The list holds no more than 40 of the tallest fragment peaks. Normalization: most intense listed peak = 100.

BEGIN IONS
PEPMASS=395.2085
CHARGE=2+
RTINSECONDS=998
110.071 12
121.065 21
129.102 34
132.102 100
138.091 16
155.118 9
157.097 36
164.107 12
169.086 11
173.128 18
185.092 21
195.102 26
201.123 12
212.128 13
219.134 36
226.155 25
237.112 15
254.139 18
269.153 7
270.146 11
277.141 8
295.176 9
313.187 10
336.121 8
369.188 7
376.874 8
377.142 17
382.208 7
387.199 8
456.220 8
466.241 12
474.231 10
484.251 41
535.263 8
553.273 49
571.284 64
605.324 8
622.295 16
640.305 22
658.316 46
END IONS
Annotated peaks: y1 +L = 132.102, y2 +S = 219.134, y7 = 605.324, b2 +SP = 185.092, b3 +K = 313.187, b6 +GGG = 484.251, b7 +S = 571.284, b8 +S = 658.316, y2-H2O = 201.123, b3-H2O = 295.176, b6-H2O = 466.241, b7-H2O = 553.273, b7-H2O++ = 277.141, b8-H2O = 640.305, a2 = 157.097, internal-PK = 226.155
Peptide: SPKGGGSSL
Estimated confidence: 0.90
Alternatives: SPGKNSSI (prob. 0.05)
The fragments do not clearly separate these candidates.
Modifications: none
Formula: C32H56N10O13
Error: -0.5 ppm
Intensity explained: 61%
Backbone bonds with an ion: 5 of 8
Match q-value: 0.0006
From protein: Rho GTPase-activating protein 22 (ARHGAP22, Q7Z5H3)
Organism: Homo sapiens
Measured neutral mass: 788.402 Da
Order not fixed by the main ion series: S1-P2

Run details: Organism of origin: Homo sapiens. Sample conditions: material: lung tumor tissue; clinical group: non-small cell lung carcinoma; extract: MHC class I immunoprecipitation (W6/32), eluted peptides. Was there a digestion step? No, the peptides were measured without protease treatment. Instrument = orbitrap.